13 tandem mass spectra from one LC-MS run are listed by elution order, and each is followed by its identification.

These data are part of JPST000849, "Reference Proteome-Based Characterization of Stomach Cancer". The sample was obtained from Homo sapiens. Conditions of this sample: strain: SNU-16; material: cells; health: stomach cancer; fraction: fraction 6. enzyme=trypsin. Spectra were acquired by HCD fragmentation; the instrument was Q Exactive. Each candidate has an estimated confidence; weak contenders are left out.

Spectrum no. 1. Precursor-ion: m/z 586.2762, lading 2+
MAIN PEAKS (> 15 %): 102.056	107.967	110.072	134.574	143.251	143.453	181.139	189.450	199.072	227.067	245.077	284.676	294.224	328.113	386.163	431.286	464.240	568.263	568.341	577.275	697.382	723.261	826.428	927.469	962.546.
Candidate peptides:
* EDTEEHHLR[Label:13C(6)] - 99%
Explained intensity: 77%
Bonds covered: 7 of 8
Labelled peaks: 181.14 y1+ | 294.22 y2+ | 431.29 y3+ | 568.34 y4+ | 284.68 y4++ | 697.38 y5+ | 826.43 y6+ | 927.47 y7+ | 464.24 y7++ | 245.08 b2+ | 227.07 b2-H2O+ | 328.11 b3-H2O+ | 723.26 b6-H2O+ | 102.06 a1+ | 577.28 precursor-H2O++ | 110.07 imm. H

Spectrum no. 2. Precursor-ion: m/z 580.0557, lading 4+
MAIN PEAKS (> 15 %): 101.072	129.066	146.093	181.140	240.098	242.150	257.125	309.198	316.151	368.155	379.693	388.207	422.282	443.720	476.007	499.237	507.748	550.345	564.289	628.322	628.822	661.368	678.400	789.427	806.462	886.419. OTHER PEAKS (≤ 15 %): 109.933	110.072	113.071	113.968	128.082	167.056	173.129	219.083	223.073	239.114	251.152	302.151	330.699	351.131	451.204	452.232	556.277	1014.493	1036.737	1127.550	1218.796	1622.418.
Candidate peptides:
* LHHQNQQQIQQQQQQLQR[Label:13C(6)] - 99%
Explained intensity: 67%
Bonds covered: 13 of 17
Protein match: Mediator of RNA polymerase II transcription subunit 15 (MED15, Q96RN5)
Taxon: Homo sapiens
Labelled peaks: 181.14 y1+ | 309.20 y2+ | 422.28 y3+ | 550.35 y4+ | 678.40 y5+ | 806.46 y6+ | 251.15 b2+ | 388.21 b3+ | 379.69 b6++ | 886.42 b7+ | 443.72 b7++ | 1014.49 b8+ | 507.75 b8++ | 564.29 b9++ | 628.32 b10++ | 661.37 y5-NH3+ | 789.43 y6-NH3+ | 499.24 b4-NH3+ | 242.15 QI internal | 257.13 QQ internal | 101.07 imm. Q | 110.07 imm. H | 628.82 b10++ iso1

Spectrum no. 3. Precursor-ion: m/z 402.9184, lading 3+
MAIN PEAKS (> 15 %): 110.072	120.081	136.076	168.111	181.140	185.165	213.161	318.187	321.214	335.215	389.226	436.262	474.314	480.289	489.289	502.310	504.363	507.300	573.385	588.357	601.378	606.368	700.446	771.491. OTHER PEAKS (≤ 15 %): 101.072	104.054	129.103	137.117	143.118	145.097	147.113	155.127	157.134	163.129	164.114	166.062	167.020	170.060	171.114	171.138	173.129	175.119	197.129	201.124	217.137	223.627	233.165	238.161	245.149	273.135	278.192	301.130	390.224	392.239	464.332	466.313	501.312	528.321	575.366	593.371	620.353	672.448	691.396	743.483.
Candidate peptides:
* R[Label:13C(6)]PEIVVATPGR[Label:13C(6)] - 99%
Explained intensity: 64%
Bonds covered: 8 of 10
Protein match: ATP-dependent RNA helicase DDX24 (DDX24, Q9GZR7)
Taxon: Homo sapiens
Labelled peaks: 181.14 y1+ | 238.16 y2+ | 335.22 y3+ | 168.11 y3++ | 436.26 y4+ | 507.30 y5+ | 606.37 y6+ | 389.23 b3+ | 502.31 b4+ | 601.38 b5+ | 700.45 b6+ | 771.49 b7+ | 163.13 y1-H2O+ | 164.11 y1-NH3+ | 318.19 y3-NH3+ | 489.29 y5-H2O+ | 245.15 y5-H2O++ | 588.36 y6-H2O+ | 474.31 a4+ | 573.39 a5+ | 672.45 a6+ | 143.12 VA-CO internal | 171.11 VA internal | 185.17 IV-CO internal | 213.16 IV internal

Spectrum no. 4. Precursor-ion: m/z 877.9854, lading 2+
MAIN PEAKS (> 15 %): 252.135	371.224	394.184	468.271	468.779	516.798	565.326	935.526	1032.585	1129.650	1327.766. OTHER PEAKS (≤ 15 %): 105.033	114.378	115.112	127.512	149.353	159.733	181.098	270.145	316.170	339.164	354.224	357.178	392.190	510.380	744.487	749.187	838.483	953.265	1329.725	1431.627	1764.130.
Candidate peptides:
* SAPTAPTPPPPPPPATPR[Label:13C(6)] - 90%
Explained intensity: 56%
Bonds covered: 6 of 17
Protein match: Zinc finger MYM-type protein 3 (ZMYM3, Q14202)
Taxon: Homo sapiens
Labelled peaks: 838.48 y8+ | 935.53 y9+ | 468.27 y9++ | 1032.59 y10+ | 516.80 y10++ | 1129.65 y11+ | 565.33 y11++ | 1327.77 y13+ | 357.18 b4+ | 339.16 b4-H2O+ | 252.14 APT-H2O internal | 270.15 APT internal

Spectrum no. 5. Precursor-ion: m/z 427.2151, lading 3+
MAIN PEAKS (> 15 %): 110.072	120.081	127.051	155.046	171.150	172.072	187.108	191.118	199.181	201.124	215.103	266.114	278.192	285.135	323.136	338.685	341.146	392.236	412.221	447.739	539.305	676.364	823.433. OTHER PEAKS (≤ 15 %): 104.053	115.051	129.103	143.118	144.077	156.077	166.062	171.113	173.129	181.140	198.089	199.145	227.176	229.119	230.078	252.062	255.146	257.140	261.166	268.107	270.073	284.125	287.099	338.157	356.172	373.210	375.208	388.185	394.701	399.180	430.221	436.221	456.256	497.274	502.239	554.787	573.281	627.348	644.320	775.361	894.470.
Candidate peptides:
* GNDVAFHFNPR[Label:13C(6)] - 99%
Explained intensity: 68%
Bonds covered: 9 of 10
Protein match: Galectin-3 (LGALS3, P17931)
Taxon: Homo sapiens
Labelled peaks: 181.14 y1+ | 278.19 y2+ | 392.24 y3+ | 539.31 y4+ | 676.36 y5+ | 338.69 y5++ | 823.43 y6+ | 412.22 y6++ | 894.47 y7+ | 447.74 y7++ | 497.27 y8++ | 554.79 y9++ | 172.07 b2+ | 287.10 b3+ | 261.17 y2-NH3+ | 375.21 y3-NH3+ | 155.05 b2-NH3+ | 270.07 b3-NH3+ | 144.08 a2+ | 143.12 VA-CO internal | 171.11 VA internal | 187.11 DV-CO internal | 215.10 DV internal | 230.08 ND internal | 257.14 FH-CO internal | 285.14 FH internal | 356.17 AFH internal | 399.18 HFN internal | 110.07 imm. H | 120.08 imm. F

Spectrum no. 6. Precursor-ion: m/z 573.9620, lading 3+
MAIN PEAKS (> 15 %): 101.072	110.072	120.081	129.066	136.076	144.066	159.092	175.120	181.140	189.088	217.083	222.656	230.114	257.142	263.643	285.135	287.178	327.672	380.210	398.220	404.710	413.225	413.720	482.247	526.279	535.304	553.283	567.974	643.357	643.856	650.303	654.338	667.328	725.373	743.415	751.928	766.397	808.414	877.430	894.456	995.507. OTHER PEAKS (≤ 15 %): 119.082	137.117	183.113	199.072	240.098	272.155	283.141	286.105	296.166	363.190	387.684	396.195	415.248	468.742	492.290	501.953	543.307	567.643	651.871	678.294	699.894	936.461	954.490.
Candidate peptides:
* HFLQQATQVNAWDR[Label:13C(6)] - 99%
Explained intensity: 64%
Bonds covered: 12 of 13
Protein match: Nuclear pore glycoprotein p62 (NUP62, P37198)
Taxon: Homo sapiens
Labelled peaks: 181.14 y1+ | 296.17 y2+ | 482.25 y3+ | 553.28 y4+ | 667.33 y5+ | 766.40 y6+ | 894.46 y7+ | 995.51 y8+ | 285.14 b2+ | 398.22 b3+ | 526.28 b4+ | 263.64 b4++ | 654.34 b5+ | 327.67 b5++ | 725.37 b6+ | 363.19 b6++ | 413.72 b7++ | 954.49 b8+ | 650.30 y5-NH3+ | 877.43 y7-NH3+ | 380.21 b3-H2O+ | 808.41 b7-H2O+ | 404.71 b7-H2O++ | 936.46 b8-H2O+ | 468.74 b8-H2O++ | 257.14 a2+ | 230.11 TQ internal | 101.07 imm. Q | 110.07 imm. H | 120.08 imm. F | 159.09 imm. W

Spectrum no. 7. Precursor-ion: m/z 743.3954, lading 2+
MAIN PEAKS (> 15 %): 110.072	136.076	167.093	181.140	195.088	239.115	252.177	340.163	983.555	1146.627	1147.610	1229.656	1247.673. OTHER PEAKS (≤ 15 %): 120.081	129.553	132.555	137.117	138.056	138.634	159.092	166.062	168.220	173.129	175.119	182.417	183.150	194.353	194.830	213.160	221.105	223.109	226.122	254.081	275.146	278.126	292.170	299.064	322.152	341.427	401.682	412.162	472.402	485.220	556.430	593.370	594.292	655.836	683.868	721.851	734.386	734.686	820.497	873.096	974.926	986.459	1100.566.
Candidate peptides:
* THTYYQVLIDAR[Label:13C(6)] - 99%
Explained intensity: 60%
Bonds covered: 7 of 11
Protein match: Polymerase delta-interacting protein 2 (POLDIP2, Q9Y2S7)
Taxon: Homo sapiens
Labelled peaks: 181.14 y1+ | 252.18 y2+ | 593.37 y5+ | 820.50 y7+ | 983.56 y8+ | 1146.63 y9+ | 1247.67 y10+ | 239.12 b2+ | 340.16 b3+ | 1229.66 y10-H2O+ | 683.87 y11-H2O++ | 221.11 b2-H2O+ | 322.15 b3-H2O+ | 485.22 b4-H2O+ | 734.39 precursor-H2O++ | 213.16 VL internal | 110.07 imm. H | 136.08 imm. Y

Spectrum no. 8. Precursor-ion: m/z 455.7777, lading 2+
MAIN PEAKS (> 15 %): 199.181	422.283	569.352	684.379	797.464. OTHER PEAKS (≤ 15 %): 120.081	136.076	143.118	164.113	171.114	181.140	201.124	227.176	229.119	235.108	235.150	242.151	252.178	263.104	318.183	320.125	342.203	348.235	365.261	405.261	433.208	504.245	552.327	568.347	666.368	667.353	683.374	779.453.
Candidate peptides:
* ILDFGLAR[Label:13C(6)] - 90%
Explained intensity: 98%
Bonds covered: 7 of 7
Labelled peaks: 181.14 y1+ | 252.18 y2+ | 365.26 y3+ | 422.28 y4+ | 569.35 y5+ | 684.38 y6+ | 797.46 y7+ | 227.18 b2+ | 342.20 b3+ | 164.11 y1-NH3+ | 235.15 y2-NH3+ | 348.24 y3-NH3+ | 405.26 y4-NH3+ | 552.33 y5-NH3+ | 666.37 y6-H2O+ | 667.35 y6-NH3+ | 779.45 y7-H2O+ | 199.18 a2+ | 143.12 GL-CO internal | 171.11 GL internal | 201.12 LD-CO internal | 229.12 LD internal | 235.11 DF-CO internal | 242.15 GLA internal | 263.10 DF internal | 318.18 FGL internal | 320.13 DFG internal | 433.21 LDFG internal | 120.08 imm. F

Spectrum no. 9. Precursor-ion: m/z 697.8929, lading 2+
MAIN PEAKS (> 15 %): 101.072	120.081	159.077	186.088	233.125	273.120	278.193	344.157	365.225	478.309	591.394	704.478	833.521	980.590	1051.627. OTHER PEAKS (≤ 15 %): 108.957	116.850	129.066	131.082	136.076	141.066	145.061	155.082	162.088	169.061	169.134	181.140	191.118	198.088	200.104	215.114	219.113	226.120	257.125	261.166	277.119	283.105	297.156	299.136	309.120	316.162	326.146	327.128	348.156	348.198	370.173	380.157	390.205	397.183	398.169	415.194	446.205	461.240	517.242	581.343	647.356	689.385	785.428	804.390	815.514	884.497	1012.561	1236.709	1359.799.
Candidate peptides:
* ASGQAFELILSPR[Label:13C(6)] - 99%
Explained intensity: 85%
Bonds covered: 10 of 12
Protein match: Stathmin (STMN1, P16949)
Taxon: Homo sapiens
Labelled peaks: 181.14 y1+ | 278.19 y2+ | 365.23 y3+ | 478.31 y4+ | 591.39 y5+ | 704.48 y6+ | 833.52 y7+ | 980.59 y8+ | 1051.63 y9+ | 1236.71 y11+ | 159.08 b2+ | 344.16 b4+ | 415.19 b5+ | 804.39 b8+ | 261.17 y2-NH3+ | 348.20 y3-NH3+ | 815.51 y7-H2O+ | 581.34 y10-H2O++ | 141.07 b2-H2O+ | 198.09 b3-H2O+ | 326.15 b4-H2O+ | 327.13 b4-NH3+ | 397.18 b5-H2O+ | 398.17 b5-NH3+ | 131.08 a2+ | 316.16 a4+ | 689.39 precursor-NH3++ | 145.06 SG internal | 186.09 GQ internal | 191.12 AF-CO internal | 200.10 QA internal | 219.11 AF internal | 257.13 GQA internal | 273.12 SGQ internal | 277.12 FE internal | 348.16 AFE internal | 390.21 FEL internal | 461.24 AFEL internal | 101.07 imm. Q | 120.08 imm. F

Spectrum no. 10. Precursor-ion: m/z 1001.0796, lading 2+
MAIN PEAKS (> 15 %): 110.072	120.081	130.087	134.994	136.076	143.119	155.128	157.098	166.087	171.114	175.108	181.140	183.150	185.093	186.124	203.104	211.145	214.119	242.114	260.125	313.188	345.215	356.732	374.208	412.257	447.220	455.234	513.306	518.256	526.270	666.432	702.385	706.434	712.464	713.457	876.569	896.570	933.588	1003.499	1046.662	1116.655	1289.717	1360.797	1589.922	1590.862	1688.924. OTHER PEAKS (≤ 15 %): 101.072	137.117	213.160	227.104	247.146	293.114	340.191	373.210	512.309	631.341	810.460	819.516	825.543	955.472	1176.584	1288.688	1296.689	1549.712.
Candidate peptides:
* NVVVTQADQIGPLPSTLIK[Label:13C(6)15N(2)] - 99%
Explained intensity: 31%
Bonds covered: 10 of 18
Protein match: Thioredoxin domain-containing protein 15 (TXNDC15, Q96J42)
Taxon: Homo sapiens
Labelled peaks: 155.13 y1+ | 666.43 y6+ | 876.57 y8+ | 933.59 y9+ | 1046.66 y10+ | 1360.80 y13+ | 214.12 b2+ | 313.19 b3+ | 412.26 b4+ | 513.31 b5+ | 137.12 y1-H2O+ | 186.12 a2+ | 512.31 PSTLI internal | 101.07 imm. Q

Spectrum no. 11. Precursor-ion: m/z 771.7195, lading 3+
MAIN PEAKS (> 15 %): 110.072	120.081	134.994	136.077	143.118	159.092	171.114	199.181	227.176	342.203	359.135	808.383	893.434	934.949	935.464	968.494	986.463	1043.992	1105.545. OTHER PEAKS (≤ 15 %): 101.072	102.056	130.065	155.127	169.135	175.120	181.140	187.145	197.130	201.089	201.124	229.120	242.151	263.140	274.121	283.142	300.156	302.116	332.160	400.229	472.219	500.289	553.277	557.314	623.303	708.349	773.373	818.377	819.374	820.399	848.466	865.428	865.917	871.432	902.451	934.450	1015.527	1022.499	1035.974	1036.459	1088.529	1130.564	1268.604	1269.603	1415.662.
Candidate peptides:
* LIDWGLAEFYHPGQEYNVR[Label:13C(6)] - 99%
Explained intensity: 71%
Bonds covered: 11 of 18
Labelled peaks: 181.14 y1+ | 557.31 y4+ | 871.43 y7+ | 968.49 y8+ | 1105.55 y9+ | 553.28 y9++ | 1268.60 y10+ | 1415.66 y11+ | 708.35 y11++ | 808.38 y13++ | 893.43 y15++ | 986.46 y16++ | 1043.99 y17++ | 227.18 b2+ | 342.20 b3+ | 1088.53 y9-NH3+ | 199.18 a2+ | 143.12 GL-CO internal | 171.11 GL internal | 201.09 AE internal | 201.12 ID-CO internal | 229.12 ID internal | 242.15 GLA internal | 283.14 PGQ internal | 359.14 DWG internal | 472.22 IDWG internal | 101.07 imm. Q | 102.06 imm. E | 110.07 imm. H | 120.08 imm. F | 136.08 imm. Y | 159.09 imm. W | 1269.60 y10+ iso1

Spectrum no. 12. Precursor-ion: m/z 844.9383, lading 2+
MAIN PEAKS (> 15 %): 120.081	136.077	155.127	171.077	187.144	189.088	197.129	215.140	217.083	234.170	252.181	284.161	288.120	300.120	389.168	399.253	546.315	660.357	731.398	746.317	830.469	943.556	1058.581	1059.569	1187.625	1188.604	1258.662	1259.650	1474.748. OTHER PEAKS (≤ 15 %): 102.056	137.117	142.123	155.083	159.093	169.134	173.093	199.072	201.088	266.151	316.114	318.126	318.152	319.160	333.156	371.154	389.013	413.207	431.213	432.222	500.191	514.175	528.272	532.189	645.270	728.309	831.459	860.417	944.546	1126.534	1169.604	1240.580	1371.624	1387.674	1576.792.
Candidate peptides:
* ITSEAEDLVANFFPK[Label:13C(6)15N(2)] - 99%
Explained intensity: 78%
Bonds covered: 13 of 14
Protein match: Proteasome activator complex subunit 3 (PSME3, P61289)
Taxon: Homo sapiens
Labelled peaks: 155.13 y1+ | 252.18 y2+ | 399.25 y3+ | 546.32 y4+ | 660.36 y5+ | 731.40 y6+ | 830.47 y7+ | 943.56 y8+ | 1058.58 y9+ | 1187.63 y10+ | 1258.66 y11+ | 1387.67 y12+ | 1474.75 y13+ | 215.14 b2+ | 431.21 b4+ | 746.32 b7+ | 137.12 y1-H2O+ | 234.17 y2-H2O+ | 1169.60 y10-H2O+ | 197.13 b2-H2O+ | 284.16 b3-H2O+ | 413.21 b4-H2O+ | 728.31 b7-H2O+ | 1126.53 b11-NH3+ | 187.14 a2+ | 171.08 TS-H2O internal | 173.09 EA-CO internal | 189.09 TS internal | 199.07 SE-H2O internal | 201.09 EA internal | 217.08 SE internal | 288.12 SEA internal | 316.11 AED internal | 333.16 ANF internal | 389.17 TSEA internal | 432.22 VANF internal | 102.06 imm. E | 120.08 imm. F

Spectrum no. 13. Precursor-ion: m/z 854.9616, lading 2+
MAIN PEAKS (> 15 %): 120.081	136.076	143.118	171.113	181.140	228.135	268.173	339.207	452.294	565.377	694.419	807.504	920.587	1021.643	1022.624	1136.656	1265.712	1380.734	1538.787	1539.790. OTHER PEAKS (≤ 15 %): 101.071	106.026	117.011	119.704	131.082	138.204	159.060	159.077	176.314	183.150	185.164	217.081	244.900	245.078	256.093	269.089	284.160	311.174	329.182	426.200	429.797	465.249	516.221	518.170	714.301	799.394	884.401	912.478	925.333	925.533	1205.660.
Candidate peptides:
* GLGTDEDTLIEILASR[Label:13C(6)] - 99%
Explained intensity: 75%
Bonds covered: 14 of 15
Protein match: Annexin A1 (ANXA1, P04083)
Taxon: Homo sapiens
Labelled peaks: 181.14 y1+ | 268.17 y2+ | 339.21 y3+ | 452.29 y4+ | 565.38 y5+ | 694.42 y6+ | 807.50 y7+ | 920.59 y8+ | 1021.64 y9+ | 1136.66 y10+ | 1265.71 y11+ | 1380.73 y12+ | 1538.79 y14+ | 171.11 b2+ | 228.14 b3+ | 329.18 b4+ | 311.17 b4-H2O+ | 426.20 b5-H2O+ | 884.40 b9-H2O+ | 143.12 a2+ | 131.08 GT-CO internal | 159.08 GT internal | 217.08 TD internal | 245.08 DE internal | 1539.79 y14+ iso1